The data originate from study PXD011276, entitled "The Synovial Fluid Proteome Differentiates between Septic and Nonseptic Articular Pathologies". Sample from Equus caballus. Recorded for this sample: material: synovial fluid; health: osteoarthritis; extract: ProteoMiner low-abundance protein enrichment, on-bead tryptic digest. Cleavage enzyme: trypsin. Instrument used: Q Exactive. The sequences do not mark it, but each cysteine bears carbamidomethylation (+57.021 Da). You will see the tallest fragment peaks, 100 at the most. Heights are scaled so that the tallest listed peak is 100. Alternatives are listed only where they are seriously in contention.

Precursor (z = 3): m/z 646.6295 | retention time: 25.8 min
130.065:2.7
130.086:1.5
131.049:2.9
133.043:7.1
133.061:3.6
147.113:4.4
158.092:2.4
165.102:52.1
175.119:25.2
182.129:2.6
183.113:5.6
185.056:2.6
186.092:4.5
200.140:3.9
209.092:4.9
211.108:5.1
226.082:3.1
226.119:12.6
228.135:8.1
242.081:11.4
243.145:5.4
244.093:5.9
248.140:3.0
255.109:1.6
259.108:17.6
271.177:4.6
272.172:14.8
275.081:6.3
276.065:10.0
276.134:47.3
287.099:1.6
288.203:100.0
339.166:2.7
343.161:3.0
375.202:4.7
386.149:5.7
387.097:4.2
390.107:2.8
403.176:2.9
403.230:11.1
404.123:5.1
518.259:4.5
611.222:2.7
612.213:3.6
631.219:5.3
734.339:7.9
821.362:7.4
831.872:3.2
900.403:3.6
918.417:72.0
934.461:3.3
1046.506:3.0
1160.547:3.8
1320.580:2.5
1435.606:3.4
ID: FQVQDCNKPSSEDDIR
Certainty: 0.99
Modified residues: only the fixed ones; Molecular formula: C79H124N24O31S; Calculated mass: 1936.8585 Da; Precursor error: +4.2 ppm; Matched intensity: 71%; Cleavages seen: 13 of 15; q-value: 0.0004; Source protein: Ceruloplasmin (CP, F6PQ46); Specificity: one end was not made by the enzyme; Residues the ladder does not order: F1-Q2, S11-E12
Ions assigned: 175.119 is y1, 288.203 is y2, 403.230 is y3, 518.259 is y4, 734.339 is y6, 821.362 is y7, 918.417 is y8, 1046.506 is y9, 1160.547 is y10, 1320.580 is y11, 1435.606 is y12, 831.872 is y14++, 276.134 is b2, 375.202 is b3, 158.092 is y1-NH3, 271.177 is y2-NH3, 900.403 is y8-H2O, 259.108 is b2-NH3, 248.140 is a2, 200.140 is int. QV-CO, 228.135 is int. QV, 243.145 is int. NK, 244.093 is int. QD, 275.081 is int. CN, 276.065 is int. DC, 343.161 is int. VQD, 390.107 is int. DCN, 403.176 is int. CNK, 404.123 is int. QDC, 631.219 is int. PSSEDD, 133.043 is imm(C(cam))